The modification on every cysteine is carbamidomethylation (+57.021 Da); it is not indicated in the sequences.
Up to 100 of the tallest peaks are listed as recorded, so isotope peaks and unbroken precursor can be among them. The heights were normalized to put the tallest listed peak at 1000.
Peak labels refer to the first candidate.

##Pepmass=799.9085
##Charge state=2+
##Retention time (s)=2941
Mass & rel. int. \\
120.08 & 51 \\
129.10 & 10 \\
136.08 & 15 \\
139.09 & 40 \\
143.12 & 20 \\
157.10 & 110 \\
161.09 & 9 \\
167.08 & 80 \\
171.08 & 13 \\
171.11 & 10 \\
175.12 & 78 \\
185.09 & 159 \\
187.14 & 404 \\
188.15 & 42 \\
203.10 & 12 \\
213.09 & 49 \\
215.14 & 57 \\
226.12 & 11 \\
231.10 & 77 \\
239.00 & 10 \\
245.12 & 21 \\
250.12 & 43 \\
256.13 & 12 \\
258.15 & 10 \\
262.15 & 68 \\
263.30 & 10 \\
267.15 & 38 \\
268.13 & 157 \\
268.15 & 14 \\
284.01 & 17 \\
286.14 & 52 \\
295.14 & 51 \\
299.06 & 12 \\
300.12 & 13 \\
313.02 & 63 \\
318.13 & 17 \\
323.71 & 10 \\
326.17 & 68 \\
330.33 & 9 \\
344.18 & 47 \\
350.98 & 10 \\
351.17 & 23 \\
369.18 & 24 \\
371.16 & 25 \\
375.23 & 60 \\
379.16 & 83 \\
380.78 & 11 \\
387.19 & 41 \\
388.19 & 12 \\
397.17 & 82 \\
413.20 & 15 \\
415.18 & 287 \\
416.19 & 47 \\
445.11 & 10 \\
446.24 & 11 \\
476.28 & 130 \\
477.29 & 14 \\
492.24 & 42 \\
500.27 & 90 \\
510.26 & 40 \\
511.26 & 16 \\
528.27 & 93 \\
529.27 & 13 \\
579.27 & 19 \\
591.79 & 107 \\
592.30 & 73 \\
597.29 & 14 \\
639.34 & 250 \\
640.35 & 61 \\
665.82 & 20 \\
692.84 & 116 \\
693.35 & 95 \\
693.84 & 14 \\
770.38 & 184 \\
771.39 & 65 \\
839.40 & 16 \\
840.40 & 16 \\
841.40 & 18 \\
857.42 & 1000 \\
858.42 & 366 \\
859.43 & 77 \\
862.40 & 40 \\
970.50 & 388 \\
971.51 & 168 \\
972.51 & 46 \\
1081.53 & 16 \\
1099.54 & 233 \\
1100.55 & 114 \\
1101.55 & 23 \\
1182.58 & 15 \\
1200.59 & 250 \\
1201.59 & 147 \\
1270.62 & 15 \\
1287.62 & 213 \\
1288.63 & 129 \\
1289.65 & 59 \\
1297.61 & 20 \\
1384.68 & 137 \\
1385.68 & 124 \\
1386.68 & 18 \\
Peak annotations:
  175.12 y1
  262.15 y2
  375.23 y3
  476.28 y4
  639.34 y5
  770.38 y6
  857.42 y7
  970.50 y8
  1099.54 y9
  1200.59 y10
  1287.62 y11
  1384.68 y12
  692.84 y12(2+)
  215.14 b2
  500.27 b5
  245.12 y2-NH3
  839.40 y7-H2O
  1081.53 y9-H2O
  1182.58 y10-H2O
  591.79 y10-H2O(2+)
  187.14 a2
  157.10 PS-CO internal
  167.08 PS-H2O internal
  185.09 PS internal
  203.10 TE-CO internal
  213.09 TE-H2O internal
  231.10 TE internal
  268.13 PST-H2O internal
  286.14 PST internal
  300.12 STE-H2O internal
  318.13 STE internal
  326.17 TEI-H2O internal
  344.18 TEI internal
  415.18 PSTE internal
  528.27 PSTEI internal
  136.08 imm(Y)
  188.15 a2 M+1
  416.19 PSTE internal M+1
  477.29 y4 M+1
  529.27 PSTEI internal M+1
  592.30 y10-H2O(2+) M+1
  640.35 y5 M+1
  693.35 y12(2+) M+1
  771.39 y6 M+1
  840.40 y7-H2O M+1
  858.42 y7 M+1
  859.43 y7 M+2
  971.51 y8 M+1
  972.51 y8 M+2
  1201.59 y10 M+1
  1288.63 y11 M+1
  1289.65 y11 M+2
  1385.68 y12 M+1
  1386.68 y12 M+2
First choice: TLPSTEISMYTLSR
Confidence in the match: 99%
Modified residues: none; Calculated monoisotopic mass: 1597.8022 Da; Precursor mass error: +0.2 ppm; Explained intensity: 85%; Backbone bonds with an ion: 12 of 13; From protein: Voltage-dependent calcium channel gamma-2 subunit (CACNG2, Q9Y698); Protein positions: 262-275; Species: Homo sapiens; Stretches of unproven order: T1-L2

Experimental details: Sample from Homo sapiens. For these spectra the fragmentation method was HCD.